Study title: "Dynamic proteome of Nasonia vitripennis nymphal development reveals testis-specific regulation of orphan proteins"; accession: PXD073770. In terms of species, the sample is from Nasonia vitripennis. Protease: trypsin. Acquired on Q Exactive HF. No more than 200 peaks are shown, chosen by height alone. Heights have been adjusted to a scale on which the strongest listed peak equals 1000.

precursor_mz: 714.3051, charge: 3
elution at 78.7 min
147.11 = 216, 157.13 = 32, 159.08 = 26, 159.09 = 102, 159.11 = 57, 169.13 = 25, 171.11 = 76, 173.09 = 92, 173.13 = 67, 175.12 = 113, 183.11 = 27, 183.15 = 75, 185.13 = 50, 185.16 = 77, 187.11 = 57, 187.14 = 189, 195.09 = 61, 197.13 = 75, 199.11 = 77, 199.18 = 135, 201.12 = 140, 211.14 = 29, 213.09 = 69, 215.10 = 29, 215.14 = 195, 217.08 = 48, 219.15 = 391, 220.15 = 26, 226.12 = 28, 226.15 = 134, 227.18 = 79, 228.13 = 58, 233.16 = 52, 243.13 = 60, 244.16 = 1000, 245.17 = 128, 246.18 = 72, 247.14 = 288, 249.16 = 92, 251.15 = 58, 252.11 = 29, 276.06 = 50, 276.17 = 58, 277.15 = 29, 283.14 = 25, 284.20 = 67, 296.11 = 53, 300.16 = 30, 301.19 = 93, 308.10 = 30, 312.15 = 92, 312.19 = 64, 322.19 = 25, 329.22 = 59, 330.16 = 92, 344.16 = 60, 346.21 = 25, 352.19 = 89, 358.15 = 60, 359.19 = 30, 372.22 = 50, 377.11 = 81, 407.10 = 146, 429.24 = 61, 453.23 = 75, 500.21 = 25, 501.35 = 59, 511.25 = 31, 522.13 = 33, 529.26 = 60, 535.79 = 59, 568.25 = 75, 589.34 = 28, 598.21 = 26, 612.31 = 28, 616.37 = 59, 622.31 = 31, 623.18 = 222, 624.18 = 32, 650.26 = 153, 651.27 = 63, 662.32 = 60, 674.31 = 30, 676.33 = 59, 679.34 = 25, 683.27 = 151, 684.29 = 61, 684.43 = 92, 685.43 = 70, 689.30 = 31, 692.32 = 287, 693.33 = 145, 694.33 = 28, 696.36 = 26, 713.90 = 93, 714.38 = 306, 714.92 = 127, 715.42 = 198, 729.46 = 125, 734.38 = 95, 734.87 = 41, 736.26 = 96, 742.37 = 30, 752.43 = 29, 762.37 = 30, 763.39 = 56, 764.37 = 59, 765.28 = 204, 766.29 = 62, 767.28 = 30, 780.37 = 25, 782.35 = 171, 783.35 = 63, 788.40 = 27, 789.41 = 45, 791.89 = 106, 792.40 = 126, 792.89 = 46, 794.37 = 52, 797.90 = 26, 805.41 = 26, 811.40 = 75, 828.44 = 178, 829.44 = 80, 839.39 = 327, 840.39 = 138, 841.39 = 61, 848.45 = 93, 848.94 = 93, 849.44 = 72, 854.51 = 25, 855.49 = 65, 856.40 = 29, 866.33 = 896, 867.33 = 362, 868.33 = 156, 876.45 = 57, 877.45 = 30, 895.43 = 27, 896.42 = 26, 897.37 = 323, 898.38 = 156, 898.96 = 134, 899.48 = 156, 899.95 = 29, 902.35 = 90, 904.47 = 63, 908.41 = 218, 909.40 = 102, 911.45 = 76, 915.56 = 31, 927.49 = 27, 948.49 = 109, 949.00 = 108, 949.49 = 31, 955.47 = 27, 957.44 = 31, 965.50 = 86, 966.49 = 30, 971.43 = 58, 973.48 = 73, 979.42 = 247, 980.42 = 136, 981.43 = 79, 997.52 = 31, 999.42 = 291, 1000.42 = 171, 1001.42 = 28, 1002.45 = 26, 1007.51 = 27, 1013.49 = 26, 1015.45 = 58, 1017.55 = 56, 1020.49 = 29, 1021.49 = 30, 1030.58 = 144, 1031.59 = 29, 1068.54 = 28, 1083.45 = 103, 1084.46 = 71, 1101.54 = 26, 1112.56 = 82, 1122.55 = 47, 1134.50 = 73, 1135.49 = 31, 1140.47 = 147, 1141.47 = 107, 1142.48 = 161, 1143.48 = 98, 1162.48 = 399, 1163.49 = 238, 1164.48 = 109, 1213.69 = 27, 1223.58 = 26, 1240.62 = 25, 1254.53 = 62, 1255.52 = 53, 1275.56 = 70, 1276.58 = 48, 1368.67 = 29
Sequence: KIGDDYFC[+57.0215]YITDC[+57.0215]MDPK, 99%
Elemental formula: C93H137N21O31S3
Theoretical neutral mass: 2139.8952 Da
Bonds covered: 11 of 16
Order taken from the database: K1-D5, C13-M14
Ion assignments:
mz,ion
244.16,y2
866.33,y7
1162.48,b9
867.33,y7 13C
839.39,b7
999.42,b8
692.32,b6
979.42,y8
1163.49,b9 13C
147.11,y1
765.28,y6
1000.42,b8 13C
1142.48,y9
650.26,y5
407.10,int(DC[+57.0215]M)
693.33,b6 13C
840.39,b7 13C
980.42,y8 13C
226.15,y2-H2O
245.17,y2 13C
1143.48,y9 13C
312.15,int(ITD-H2O)
330.16,int(ITD)
377.11,int(TDC[+57.0215])
981.43,y8 13C2
199.11,b4-NH3^2
811.40,a7
1275.56,b10
651.27,y5 13C
841.39,b7 13C2
529.26,b5
971.43,a8
522.13,int(DC[+57.0215]MD)
511.25,b5-H2O
359.19,y3
674.31,b6-H2O
694.33,b6 13C2
1001.42,b8 13C2
500.21,b8^2